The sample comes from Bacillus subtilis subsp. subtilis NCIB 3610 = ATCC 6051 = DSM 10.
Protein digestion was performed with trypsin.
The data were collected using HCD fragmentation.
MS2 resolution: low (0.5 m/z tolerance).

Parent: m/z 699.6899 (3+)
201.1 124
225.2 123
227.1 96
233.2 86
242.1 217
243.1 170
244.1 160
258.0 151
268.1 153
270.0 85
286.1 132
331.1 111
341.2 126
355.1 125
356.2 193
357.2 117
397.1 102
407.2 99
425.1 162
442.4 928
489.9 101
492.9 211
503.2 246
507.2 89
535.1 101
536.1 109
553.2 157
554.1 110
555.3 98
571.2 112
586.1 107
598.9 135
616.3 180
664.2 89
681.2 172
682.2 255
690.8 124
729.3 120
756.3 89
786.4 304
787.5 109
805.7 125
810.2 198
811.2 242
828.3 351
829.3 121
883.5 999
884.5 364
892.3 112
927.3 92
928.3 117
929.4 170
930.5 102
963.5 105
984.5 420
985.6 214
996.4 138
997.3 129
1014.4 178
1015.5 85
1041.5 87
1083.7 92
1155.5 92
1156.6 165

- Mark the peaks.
  331.1 (y3 +LAK); 503.2 (y5 +GD); 616.3 (y6 +L); 729.3 (y7 +L); 786.4 (y8 +G); 883.5 (y9 +P); 442.4 (y9^2); 984.5 (y10 +T); 492.9 (y10^2); 1083.7 (y11 +V); 341.2 (b3 +QPD); 571.2 (b5 +TE); 828.3 (b7 +QE); 1014.4 (b8 +W); 201.1 (y2-17); 425.1 (b4-17); 681.2 (b6-18); 682.2 (b6-17); 810.2 (b7-18); 996.4 (b8-18); 787.5 (y8 M+1); 829.3 (b7 M+1); 884.5 (y9 M+1); 985.6 (y10 M+1); 1015.5 (b8 M+1)

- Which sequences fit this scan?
  QPDTEQEWVTPGLLGDLAK
Reliability: very strong

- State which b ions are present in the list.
  b3, b5, b7 and b8.

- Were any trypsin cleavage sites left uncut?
  Missed cleavages: none.

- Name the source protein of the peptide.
  Disulfide bond formation protein D (bdbD, O32218), residues 136 to 154.

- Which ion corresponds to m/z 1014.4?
  Peak at m/z 1014.4, assigned b8: the first 8 residues (QPDTEQEW), charge 1+.